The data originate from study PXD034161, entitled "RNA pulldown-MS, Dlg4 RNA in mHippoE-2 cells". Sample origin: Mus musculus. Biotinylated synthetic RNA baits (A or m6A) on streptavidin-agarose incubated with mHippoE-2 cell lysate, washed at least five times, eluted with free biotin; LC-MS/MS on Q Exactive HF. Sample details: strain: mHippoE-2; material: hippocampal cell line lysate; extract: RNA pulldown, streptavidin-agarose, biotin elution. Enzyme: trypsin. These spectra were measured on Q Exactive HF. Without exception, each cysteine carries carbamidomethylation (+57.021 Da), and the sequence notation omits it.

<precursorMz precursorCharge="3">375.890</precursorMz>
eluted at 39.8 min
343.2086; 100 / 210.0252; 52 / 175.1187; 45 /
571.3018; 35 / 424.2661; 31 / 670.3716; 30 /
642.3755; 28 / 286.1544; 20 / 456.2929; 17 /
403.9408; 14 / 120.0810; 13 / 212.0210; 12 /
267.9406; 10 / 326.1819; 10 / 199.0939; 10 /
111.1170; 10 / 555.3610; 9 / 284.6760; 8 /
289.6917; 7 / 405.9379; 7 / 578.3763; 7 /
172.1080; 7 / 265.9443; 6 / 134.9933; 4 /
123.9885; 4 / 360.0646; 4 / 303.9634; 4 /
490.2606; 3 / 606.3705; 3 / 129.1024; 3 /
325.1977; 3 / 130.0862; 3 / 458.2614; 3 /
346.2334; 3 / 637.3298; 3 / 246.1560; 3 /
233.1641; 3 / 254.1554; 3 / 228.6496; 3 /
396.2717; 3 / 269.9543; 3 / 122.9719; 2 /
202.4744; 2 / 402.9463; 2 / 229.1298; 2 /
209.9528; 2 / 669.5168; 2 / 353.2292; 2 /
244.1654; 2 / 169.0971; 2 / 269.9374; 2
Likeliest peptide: RPVAM(+15.99)VIPAR - secure
Elemental formula: C49H88N16O12S | Monoisotopic mass: 1124.6488 Da | Intensity explained: 62% | Protein: Plectin (Plec, Q9QXS1) | Stretches of unproven order: R1-V3
Peak identities: 175.1187 is y1 +R | 246.1560 is y2 +A | 343.2086 is y3 +P | 172.1080 is y3++ | 456.2929 is y4 +I | 228.6496 is y4++ | 555.3610 is y5 +V | 353.2292 is b3 +RPV | 424.2661 is b4 +A | 571.3018 is b5 +M(+15.99) | 286.1544 is b5++ | 670.3716 is b6 +V | 229.1298 is y2-NH3 | 325.1977 is y3-H2O | 326.1819 is y3-NH3 | 606.3705 is b6-CH4SO | 396.2717 is a4 | 642.3755 is a6 | 169.0971 is int. PA